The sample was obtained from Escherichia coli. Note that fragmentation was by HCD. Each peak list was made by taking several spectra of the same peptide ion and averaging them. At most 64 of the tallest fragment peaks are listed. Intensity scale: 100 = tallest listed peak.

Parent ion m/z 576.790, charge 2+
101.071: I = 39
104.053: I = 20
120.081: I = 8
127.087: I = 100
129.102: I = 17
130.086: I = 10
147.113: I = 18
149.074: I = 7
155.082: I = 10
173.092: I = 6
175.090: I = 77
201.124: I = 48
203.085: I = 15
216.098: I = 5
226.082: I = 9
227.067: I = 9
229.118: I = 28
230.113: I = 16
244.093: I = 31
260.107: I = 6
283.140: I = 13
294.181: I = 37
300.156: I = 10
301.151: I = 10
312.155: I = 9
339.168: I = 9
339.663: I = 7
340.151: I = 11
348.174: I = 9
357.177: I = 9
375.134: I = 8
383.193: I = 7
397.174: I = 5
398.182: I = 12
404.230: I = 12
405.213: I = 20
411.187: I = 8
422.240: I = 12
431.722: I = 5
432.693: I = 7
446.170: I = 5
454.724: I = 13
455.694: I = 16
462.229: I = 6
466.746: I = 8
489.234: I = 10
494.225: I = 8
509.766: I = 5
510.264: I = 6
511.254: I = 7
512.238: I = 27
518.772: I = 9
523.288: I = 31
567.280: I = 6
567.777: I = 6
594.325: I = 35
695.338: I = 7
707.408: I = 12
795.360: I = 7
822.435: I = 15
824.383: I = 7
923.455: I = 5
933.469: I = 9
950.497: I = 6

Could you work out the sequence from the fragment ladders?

At charge 2+, a precursor m/z of 576.790 gives a neutral mass of 1151.565 Da.

Here is the y series, read from the C-terminus and starting from water plus a proton (19.018):
y1 147.113: +128.095 = K
y2 294.181: +147.068 = F
y3 422.240: +128.059 = Q
y4 523.288: +101.048 = T
y5 594.325: +71.037 = A
y6 707.408: +113.083 = L/I
y7 822.435: +115.027 = D
y8 950.497: +128.062 = Q
Last y -> MH+ (whole peptide): 202.08 = a gap (could be A + M, or C + V, or D + S, or T + T, in either order)

b ladder as read from the N-terminus, with a proton (1.007) as the base:
b2 203.085: +202.078 = a gap (could be A + M, or C + V, or D + S, or T + T, in either order)
b4 446.170: +243.085 = a gap (could be D + Q, or E + N, or G + W, in either order)

Putting the steps together: (202.078 Da)QDLATQFK. This is not a full sequence. Leu and Ile weigh the same, so both are written L.

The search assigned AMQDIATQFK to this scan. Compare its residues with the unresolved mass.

The gap of 202.078 is AM, calculated 202.078.
Peptide mass: 1151.564 Da (calculated).

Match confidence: 0.99
Fragment matches: 147.113 is y1 | 294.181 is y2 | 422.240 is y3 | 523.288 is y4 | 594.325 is y5 | 707.408 is y6 | 822.435 is y7 | 950.497 is y8 | 203.085 is b2 | 446.170 is b4 | 129.102 is y1-H2O | 130.086 is y1-NH3 | 404.230 is y3-H2O | 405.213 is y3-NH3 | 933.469 is y8-NH3 | 466.746 is y8-H2O++ | 175.090 is a2 | 283.140 is int. ATQ-H2O | 300.156 is int. DIA | 301.151 is int. ATQ | 357.177 is int. QDI | 375.134 is int. MQD | 101.071 is imm. Q | 104.053 is imm. M | 120.081 is imm. F